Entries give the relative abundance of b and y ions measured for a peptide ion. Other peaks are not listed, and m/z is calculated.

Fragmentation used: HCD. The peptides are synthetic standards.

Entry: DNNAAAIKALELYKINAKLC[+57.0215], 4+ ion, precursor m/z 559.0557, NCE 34
m/z:179.048, height:100, id:y1
m/z:230.077, height:29, id:b2
m/z:292.133, height:19, id:y2
m/z:344.120, height:7, id:b3
m/z:359.699, height:4, id:y6 2+
m/z:415.157, height:5, id:b4
m/z:420.228, height:7, id:y3
m/z:423.747, height:11, id:y7 2+
m/z:491.265, height:7, id:y4
m/z:505.279, height:15, id:y8 2+
m/z:521.969, height:14, id:y13 3+
m/z:559.664, height:19, id:y14 3+
m/z:561.821, height:11, id:y9 2+
m/z:583.343, height:26, id:y15 3+
m/z:605.308, height:29, id:y5
m/z:607.022, height:31, id:y16 3+
m/z:626.342, height:18, id:y10 2+
m/z:630.701, height:15, id:y17 3+
m/z:668.715, height:15, id:y18 3+
m/z:682.884, height:9, id:y11 2+
m/z:718.392, height:46, id:y6
m/z:718.403, height:46, id:y12 2+
m/z:758.412, height:5, id:b14 2+
m/z:782.450, height:13, id:y13 2+
m/z:846.487, height:5, id:y7
m/z:1009.550, height:3, id:y8

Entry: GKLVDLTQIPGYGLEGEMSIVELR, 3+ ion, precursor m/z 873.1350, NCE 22
m/z:175.119, height:4, id:y1
m/z:186.124, height:1, id:b2
m/z:288.203, height:9, id:y2
m/z:299.208, height:1, id:b3
m/z:398.276, height:3, id:b4
m/z:417.246, height:13, id:y3
m/z:424.239, height:1, id:y7 2+
m/z:428.250, height:1, id:b8 2+
m/z:484.792, height:1, id:b9 2+
m/z:488.760, height:1, id:y8 2+
m/z:513.303, height:2, id:b5
m/z:516.314, height:19, id:y4
m/z:533.319, height:1, id:b10 2+
m/z:561.830, height:1, id:b11 2+
m/z:581.792, height:5, id:y10 2+
m/z:626.387, height:6, id:b6
m/z:629.398, height:10, id:y5
m/z:638.334, height:3, id:y11 2+
m/z:643.361, height:5, id:b12 2+
m/z:666.845, height:3, id:y12 2+
m/z:671.872, height:9, id:b13 2+
m/z:716.430, height:24, id:y6
m/z:727.435, height:3, id:b7
m/z:728.414, height:10, id:b14 2+
m/z:748.377, height:2, id:y13 2+
m/z:792.935, height:16, id:b15 2+
m/z:821.446, height:5, id:b16 2+
m/z:825.414, height:100, id:y15 2+
m/z:847.471, height:20, id:y7
m/z:855.493, height:11, id:b8
m/z:881.956, height:7, id:y16 2+
m/z:885.967, height:11, id:b17 2+
m/z:945.985, height:1, id:y17 2+
m/z:951.487, height:7, id:b18 2+
m/z:968.578, height:48, id:b9
m/z:976.513, height:7, id:y8
m/z:995.004, height:3, id:b19 2+
m/z:996.509, height:2, id:y18 2+
m/z:1033.535, height:33, id:y9
m/z:1051.546, height:2, id:b20 2+
m/z:1053.051, height:1, id:y19 2+
m/z:1101.080, height:2, id:b21 2+
m/z:1122.652, height:2, id:b11
m/z:1162.577, height:17, id:y10
m/z:1165.601, height:2, id:b22 2+
m/z:1222.143, height:1, id:b23 2+
m/z:1275.661, height:2, id:y11
m/z:1285.715, height:4, id:b12
m/z:1332.683, height:7, id:y12
m/z:1342.737, height:4, id:b13
m/z:1455.821, height:3, id:b14
m/z:1552.768, height:1, id:y14
m/z:1641.885, height:1, id:b16
m/z:1649.820, height:3, id:y15

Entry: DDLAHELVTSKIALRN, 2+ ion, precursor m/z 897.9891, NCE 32
m/z:133.061, height:3, id:y1
m/z:231.061, height:7, id:b2
m/z:289.162, height:8, id:y2
m/z:344.145, height:35, id:b3
m/z:402.246, height:7, id:y3
m/z:415.182, height:11, id:b4
m/z:473.283, height:24, id:y4
m/z:552.241, height:60, id:b5
m/z:586.367, height:19, id:y5
m/z:622.372, height:7, id:y11 2+
m/z:681.284, height:85, id:b6
m/z:690.902, height:100, id:y12 2+
m/z:714.462, height:12, id:y6
m/z:726.420, height:37, id:y13 2+
m/z:782.962, height:31, id:y14 2+
m/z:794.368, height:50, id:b7
m/z:801.494, height:30, id:y7
m/z:831.962, height:22, id:b15 2+
m/z:840.476, height:18, id:y15 2+
m/z:893.436, height:26, id:b8
m/z:902.542, height:87, id:y8
m/z:994.484, height:5, id:b9
m/z:1001.610, height:68, id:y9
m/z:1114.694, height:84, id:y10
m/z:1209.611, height:5, id:b11
m/z:1243.737, height:64, id:y11
m/z:1322.695, height:2, id:b12
m/z:1380.796, height:14, id:y12
m/z:1451.833, height:3, id:y13

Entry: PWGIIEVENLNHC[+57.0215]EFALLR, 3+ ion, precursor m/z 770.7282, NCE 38
m/z:175.119, height:60, id:y1
m/z:284.139, height:77, id:b2
m/z:288.203, height:15, id:y2
m/z:341.161, height:100, id:b3
m/z:401.287, height:14, id:y3
m/z:454.245, height:22, id:b4
m/z:472.324, height:20, id:y4
m/z:523.266, height:17, id:y8 2+
m/z:567.329, height:5, id:b5
m/z:580.287, height:9, id:y9 2+
m/z:619.393, height:30, id:y5
m/z:636.830, height:7, id:y10 2+
m/z:693.851, height:13, id:y11 2+
m/z:748.435, height:29, id:y6
m/z:758.372, height:13, id:y12 2+
m/z:807.906, height:14, id:y13 2+
m/z:872.428, height:11, id:y14 2+
m/z:908.466, height:57, id:y7
m/z:928.970, height:10, id:y15 2+
m/z:1045.525, height:42, id:y8
m/z:1159.568, height:55, id:y9
m/z:1272.652, height:20, id:y10
m/z:1386.695, height:24, id:y11
m/z:1515.737, height:22, id:y12

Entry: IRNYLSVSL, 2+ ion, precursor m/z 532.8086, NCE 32
m/z:132.102, height:48, id:y1
m/z:219.134, height:100, id:y2
m/z:270.192, height:4, id:b2
m/z:374.211, height:9, id:b6 2+
m/z:467.261, height:8, id:b8 2+
m/z:547.299, height:16, id:b4
m/z:660.383, height:31, id:b5
m/z:747.415, height:75, id:b6
m/z:846.483, height:74, id:b7
m/z:933.515, height:27, id:b8

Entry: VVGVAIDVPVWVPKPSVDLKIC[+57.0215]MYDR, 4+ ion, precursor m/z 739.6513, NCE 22
m/z:175.119, height:6, id:y1
m/z:199.144, height:83, id:b2
m/z:256.166, height:47, id:b3
m/z:355.234, height:56, id:b4
m/z:426.271, height:25, id:b5
m/z:539.355, height:14, id:b6
m/z:549.775, height:19, id:y8 2+
m/z:574.629, height:2, id:y14 3+
m/z:654.382, height:7, id:b7
m/z:735.052, height:45, id:y18 3+
m/z:748.865, height:2, id:y12 2+
m/z:753.451, height:4, id:b8
m/z:768.074, height:13, id:y19 3+
m/z:806.417, height:46, id:y20 3+
m/z:844.111, height:56, id:y21 3+
m/z:861.439, height:14, id:y14 2+
m/z:867.790, height:100, id:y22 3+
m/z:900.813, height:5, id:y23 3+
m/z:910.974, height:6, id:y15 2+
m/z:919.820, height:89, id:y24 3+
m/z:1004.013, height:5, id:y16 2+
m/z:1102.074, height:37, id:y18 2+
m/z:1209.121, height:5, id:y20 2+

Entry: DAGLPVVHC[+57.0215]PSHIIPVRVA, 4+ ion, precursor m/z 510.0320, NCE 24
m/z:187.071, height:16, id:b2
m/z:244.093, height:13, id:b3
m/z:271.176, height:1, id:y5 2+
m/z:357.177, height:5, id:b4
m/z:495.610, height:2, id:y13 3+
m/z:541.346, height:10, id:y5
m/z:544.832, height:1, id:y10 2+
m/z:560.984, height:100, id:y15 3+
m/z:598.678, height:7, id:y16 3+
m/z:617.686, height:70, id:y17 3+
m/z:624.848, height:2, id:y11 2+
m/z:641.365, height:4, id:y18 3+
m/z:654.430, height:3, id:y6
m/z:693.377, height:4, id:y12 2+
m/z:742.911, height:2, id:y13 2+
m/z:767.514, height:2, id:y7
m/z:792.446, height:1, id:y14 2+
m/z:840.972, height:4, id:y15 2+